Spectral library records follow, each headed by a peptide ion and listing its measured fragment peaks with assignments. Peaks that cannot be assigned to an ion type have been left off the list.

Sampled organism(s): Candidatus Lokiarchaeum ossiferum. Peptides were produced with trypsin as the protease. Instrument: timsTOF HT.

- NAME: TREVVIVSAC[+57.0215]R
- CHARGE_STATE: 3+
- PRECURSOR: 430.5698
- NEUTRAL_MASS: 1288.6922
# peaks
318.121 -> 72 [y2-NH3]
335.149 -> 49 [y2]
359.200 -> 44 [a3]
387.196 -> 77 [b3]
389.159 -> 34 [y3-NH3]
406.184 -> 138 [y3]
458.272 -> 114 [a4]
476.194 -> 33 [y4-NH3]
486.265 -> 302 [b4]
493.217 -> 902 [y4]
557.341 -> 299 [a5]
574.269 -> 24 [y5-H2O]
575.260 -> 49 [y5-NH3]
585.335 -> 1000 [b5]
592.288 -> 713 [y5]
670.425 -> 212 [a6]
698.418 -> 628 [b6]
705.371 -> 244 [y6]
769.493 -> 43 [a7]
797.482 -> 32 [b7]
Posterior probability: 99%

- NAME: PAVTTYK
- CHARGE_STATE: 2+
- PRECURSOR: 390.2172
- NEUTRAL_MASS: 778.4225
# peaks
268.161 -> 97 [b3]
310.173 -> 90 [y2]
351.198 -> 32 [b4-H2O]
381.208 -> 26 [precursor-H2O²⁺]
411.222 -> 176 [y3]
452.249 -> 91 [b5-H2O]
470.257 -> 41 [b5]
494.254 -> 53 [y4-H2O]
512.272 -> 384 [y4]
593.330 -> 63 [y5-H2O]
611.339 -> 562 [y5]
615.315 -> 32 [b6-H2O]
664.375 -> 54 [y6-H2O]
682.377 -> 1000 [y6]
Posterior probability: 99%

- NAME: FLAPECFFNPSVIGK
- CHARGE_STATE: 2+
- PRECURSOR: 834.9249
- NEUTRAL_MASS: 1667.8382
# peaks
233.163 -> 59 [a2]
261.157 -> 158 [b2]
317.218 -> 37 [y3]
330.110 -> 58 [int PEC]
332.194 -> 94 [b3]
600.367 -> 182 [y6]
660.325 -> 21 [y12-H2O²⁺]
661.308 -> 26 [b6]
669.333 -> 1000 [y12²⁺]
704.848 -> 474 [y13²⁺]
714.416 -> 81 [y7]
738.287 -> 23 [int PECFFN]
808.365 -> 34 [b7]
861.484 -> 117 [y8]
955.441 -> 22 [b8]
1008.554 -> 72 [y9]
1111.551 -> 77 [y10]
1240.605 -> 50 [y11]
1337.660 -> 179 [y12]
1408.693 -> 46 [y13]
Posterior probability: 99%